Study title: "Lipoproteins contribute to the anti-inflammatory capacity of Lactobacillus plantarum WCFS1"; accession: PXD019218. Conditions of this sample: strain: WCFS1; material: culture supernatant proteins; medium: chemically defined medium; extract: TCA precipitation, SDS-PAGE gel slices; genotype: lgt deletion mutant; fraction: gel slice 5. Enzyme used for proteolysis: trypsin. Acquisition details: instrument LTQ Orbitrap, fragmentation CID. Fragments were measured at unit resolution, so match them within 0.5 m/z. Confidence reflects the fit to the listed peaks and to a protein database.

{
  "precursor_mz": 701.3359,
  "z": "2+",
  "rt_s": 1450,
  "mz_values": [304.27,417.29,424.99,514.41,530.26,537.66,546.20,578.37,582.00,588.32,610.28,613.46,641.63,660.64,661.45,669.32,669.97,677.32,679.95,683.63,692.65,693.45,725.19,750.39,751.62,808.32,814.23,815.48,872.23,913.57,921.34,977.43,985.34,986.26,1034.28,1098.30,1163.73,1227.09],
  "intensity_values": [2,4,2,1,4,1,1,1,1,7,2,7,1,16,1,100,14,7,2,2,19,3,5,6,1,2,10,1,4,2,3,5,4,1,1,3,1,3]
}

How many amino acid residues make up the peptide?
The peptide is 12 residues long.

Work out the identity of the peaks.
y2 (304.27), y3 (417.29), y4 (530.26), y5 (677.32), y6 (814.23), y7 (977.43), y10++ (610.28), b5 (424.99), b6 (588.32), b7 (725.19), b8 (872.23), b9 (985.34), b10 (1098.30), b9 M+1 (986.26)

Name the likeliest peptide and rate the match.
1) (pyro)-QAGANYHM(ox)ILER [0.99]